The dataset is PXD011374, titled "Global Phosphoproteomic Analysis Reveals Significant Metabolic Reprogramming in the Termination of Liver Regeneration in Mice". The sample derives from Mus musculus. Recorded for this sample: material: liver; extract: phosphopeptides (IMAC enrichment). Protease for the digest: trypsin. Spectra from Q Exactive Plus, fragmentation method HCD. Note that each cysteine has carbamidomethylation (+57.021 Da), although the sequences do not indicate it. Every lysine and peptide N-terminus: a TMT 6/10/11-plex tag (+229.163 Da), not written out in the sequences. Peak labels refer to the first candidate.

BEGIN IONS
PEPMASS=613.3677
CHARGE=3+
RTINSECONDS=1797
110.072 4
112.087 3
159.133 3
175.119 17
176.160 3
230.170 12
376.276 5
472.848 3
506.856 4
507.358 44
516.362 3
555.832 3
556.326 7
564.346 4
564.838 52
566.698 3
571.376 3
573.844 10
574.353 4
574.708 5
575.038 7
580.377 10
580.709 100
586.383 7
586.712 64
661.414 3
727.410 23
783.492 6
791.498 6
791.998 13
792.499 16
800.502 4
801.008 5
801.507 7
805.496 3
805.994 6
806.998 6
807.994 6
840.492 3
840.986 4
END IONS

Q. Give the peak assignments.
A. 580.709 precursor-H3PO4+++, 507.358 b3-H3PO4++, 727.410 y6, 175.119 y1, 230.170 whole tag, 783.492 b8-H3PO4++, 472.848 b2++, 112.087 R-NH3 immonium, 661.414 b5++

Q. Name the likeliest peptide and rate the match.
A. KKS[Phospho]PIVNER
Chance of being right: 0.99

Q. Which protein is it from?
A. Serine/threonine-protein kinase PRP4 homolog (Prp4k, Q61136), residues 276 to 284 (other genes whose proteins hold it: 1).

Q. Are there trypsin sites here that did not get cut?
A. 2, on the C-terminal side of K1 and K2.